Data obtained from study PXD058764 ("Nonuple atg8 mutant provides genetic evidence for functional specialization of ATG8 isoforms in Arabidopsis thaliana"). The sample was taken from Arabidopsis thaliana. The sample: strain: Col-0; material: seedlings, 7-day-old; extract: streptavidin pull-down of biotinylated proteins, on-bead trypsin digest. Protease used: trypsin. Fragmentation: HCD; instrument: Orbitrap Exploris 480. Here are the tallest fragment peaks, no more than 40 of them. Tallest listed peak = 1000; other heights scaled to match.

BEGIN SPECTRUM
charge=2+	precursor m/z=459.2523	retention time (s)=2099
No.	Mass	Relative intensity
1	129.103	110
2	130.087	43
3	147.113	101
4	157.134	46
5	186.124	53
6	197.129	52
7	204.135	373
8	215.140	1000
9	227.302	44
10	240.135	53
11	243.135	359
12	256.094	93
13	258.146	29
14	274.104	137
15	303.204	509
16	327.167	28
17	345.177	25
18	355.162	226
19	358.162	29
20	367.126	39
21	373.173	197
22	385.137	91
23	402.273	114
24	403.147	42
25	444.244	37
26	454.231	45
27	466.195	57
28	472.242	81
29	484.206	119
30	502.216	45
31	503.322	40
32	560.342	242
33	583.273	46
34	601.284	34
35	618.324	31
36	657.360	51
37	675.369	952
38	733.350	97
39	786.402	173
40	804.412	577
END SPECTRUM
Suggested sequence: LEDGTVVGK
Assignment confidence: 99%
PTMs: none; Molecular formula: C39H68N10O15; Calculated monoisotopic mass: 916.4866 Da; Matched intensity: 82%; Backbone bonds with an ion: 8 of 8; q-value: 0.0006; Precursor neutral mass: 916.490 Da
Identified fragments: 129.10 is y1-H2O, 130.09 is y1-NH3, 147.11 is y1, 186.12 is y2-H2O, 204.14 is y2, 215.14 is a2, 240.14 is int GTV-H2O, 243.14 is b2, 256.09 is int DGT-H2O, 258.15 is int GTV, 274.10 is int DGT, 303.20 is y3, 358.16 is b3, 373.17 is int DGTV, 402.27 is y4, 403.15 is int EDGT, 503.32 is y5, 560.34 is y6, 657.36 is y7-H2O, 675.37 is y7, 786.40 is y8-H2O, 804.41 is y8